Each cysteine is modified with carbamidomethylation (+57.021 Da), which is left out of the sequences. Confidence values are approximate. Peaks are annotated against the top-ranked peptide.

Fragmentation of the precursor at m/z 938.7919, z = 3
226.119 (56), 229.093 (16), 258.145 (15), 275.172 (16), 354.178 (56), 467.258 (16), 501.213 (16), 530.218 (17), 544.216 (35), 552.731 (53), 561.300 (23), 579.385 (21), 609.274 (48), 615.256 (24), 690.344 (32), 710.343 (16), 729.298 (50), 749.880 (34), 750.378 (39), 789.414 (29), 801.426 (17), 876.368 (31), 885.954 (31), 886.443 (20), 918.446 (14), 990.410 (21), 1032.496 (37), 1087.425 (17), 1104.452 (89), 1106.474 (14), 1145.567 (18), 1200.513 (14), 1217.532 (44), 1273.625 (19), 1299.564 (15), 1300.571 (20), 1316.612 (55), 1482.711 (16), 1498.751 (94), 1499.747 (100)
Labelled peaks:
1499.747	y13 isotope
1498.751	y13
1104.452	b9
226.119	internal PQ
354.178	internal PQQ
1316.612	b11
552.731	b9^2
729.298	b6
609.274	b10^2
1217.532	b10
750.378	y13^2 isotope
1032.496	y9
544.216	b9-NH3^2
749.880	y13^2
690.344	y6
876.368	b7
789.414	y7
615.256	b5
561.300	y5
990.410	b8
1087.425	b9-NH3
501.213	b4
229.093	internal NN
710.343	internal PQQLNE
275.172	y2
258.145	y2-NH3
1200.513	b10-NH3
918.446	y8
Suggested sequence: HSM[+31.9898]LNNFNNIVPQQLNEVENTAQK (85%)
Chemical formula: C118H188N36O42S | Error: +4.8 ppm | Explained intensity: 83% | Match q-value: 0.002 | Protein's organism: Caenorhabditis elegans | Measured neutral mass: 2813.354 Da

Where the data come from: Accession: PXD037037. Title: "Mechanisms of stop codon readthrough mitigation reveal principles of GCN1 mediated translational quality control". The study's record names Caenorhabditis elegans and Homo sapiens. Digestion of the proteins employed trypsin. Fragmentation was carried out by HCD, with Q Exactive HF as the instrument.